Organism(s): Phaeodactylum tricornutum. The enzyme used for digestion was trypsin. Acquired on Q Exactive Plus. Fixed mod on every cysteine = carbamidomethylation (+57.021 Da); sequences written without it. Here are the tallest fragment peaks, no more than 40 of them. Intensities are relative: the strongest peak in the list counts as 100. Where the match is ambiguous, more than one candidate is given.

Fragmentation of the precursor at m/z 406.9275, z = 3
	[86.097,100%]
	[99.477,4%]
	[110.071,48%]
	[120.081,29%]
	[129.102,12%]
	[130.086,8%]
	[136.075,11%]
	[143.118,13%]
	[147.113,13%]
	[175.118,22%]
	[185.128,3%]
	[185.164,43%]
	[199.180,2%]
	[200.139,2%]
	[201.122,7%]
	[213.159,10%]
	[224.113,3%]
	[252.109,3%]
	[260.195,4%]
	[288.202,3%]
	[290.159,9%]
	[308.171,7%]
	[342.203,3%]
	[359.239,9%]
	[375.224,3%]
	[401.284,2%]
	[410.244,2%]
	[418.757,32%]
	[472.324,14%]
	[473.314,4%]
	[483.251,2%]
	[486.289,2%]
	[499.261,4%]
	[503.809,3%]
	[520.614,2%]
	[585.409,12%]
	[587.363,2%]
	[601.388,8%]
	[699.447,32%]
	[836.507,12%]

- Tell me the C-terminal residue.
  Arginine (R).

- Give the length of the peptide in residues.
  11 amino acid residues.

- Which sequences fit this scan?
  VLGIHNILALR 0.99

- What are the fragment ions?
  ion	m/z
y(1)	175.118
y(2)	288.202
y(3)	359.239
y(4)	472.324
y(5)	585.409
y(6)	699.447
y(7)	836.507
y(7)++	418.757
y(9)++	503.809
b(2)	213.159
y(7)-NH3++	410.244
a(2)	185.164
internal LA	185.128
internal HN-CO	224.113
internal HN	252.109
internal GIH	308.171
L/I immonium	86.097
H immonium	110.071

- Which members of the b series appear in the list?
  b2.

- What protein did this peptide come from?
  Methylenetetrahydrofolate reductase (NAD(P)H) (PTTT1_LOCUS25240, A0A8J9SX04), residues 124 to 134.